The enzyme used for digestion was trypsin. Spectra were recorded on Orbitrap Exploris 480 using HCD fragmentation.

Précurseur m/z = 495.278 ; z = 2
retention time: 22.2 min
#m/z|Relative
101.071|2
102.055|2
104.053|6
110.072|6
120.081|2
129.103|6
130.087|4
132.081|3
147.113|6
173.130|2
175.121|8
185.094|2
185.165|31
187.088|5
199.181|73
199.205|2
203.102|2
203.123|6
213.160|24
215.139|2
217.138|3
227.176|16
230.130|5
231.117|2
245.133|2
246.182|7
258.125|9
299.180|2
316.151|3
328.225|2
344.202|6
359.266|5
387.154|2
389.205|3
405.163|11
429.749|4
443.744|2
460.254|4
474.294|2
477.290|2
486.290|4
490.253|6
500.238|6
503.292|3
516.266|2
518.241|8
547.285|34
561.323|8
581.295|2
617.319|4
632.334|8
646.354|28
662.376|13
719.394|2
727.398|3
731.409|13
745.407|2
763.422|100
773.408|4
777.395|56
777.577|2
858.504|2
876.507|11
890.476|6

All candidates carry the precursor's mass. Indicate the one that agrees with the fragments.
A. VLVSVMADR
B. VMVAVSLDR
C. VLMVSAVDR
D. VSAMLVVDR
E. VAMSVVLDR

C - VLMVSAVDR.

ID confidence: 0.99
Marked peaks:
175.12  y1 +R
460.25  y4 +AVD
547.29  y5 +S
646.35  y6 +V
777.40  y7 +M
389.21  y7^2+
890.48  y8 +L
213.16  b2 +VL
344.20  b3 +M
185.17  a2
104.05  Imm-M
Probably mixed in: LITTSDIVK [z=2] - y1 147.11, b2 227.18, y2 246.18, b3 328.23, y3 359.27, y4 474.29, y5 561.32, y6 662.38, y7 763.42, y8 876.51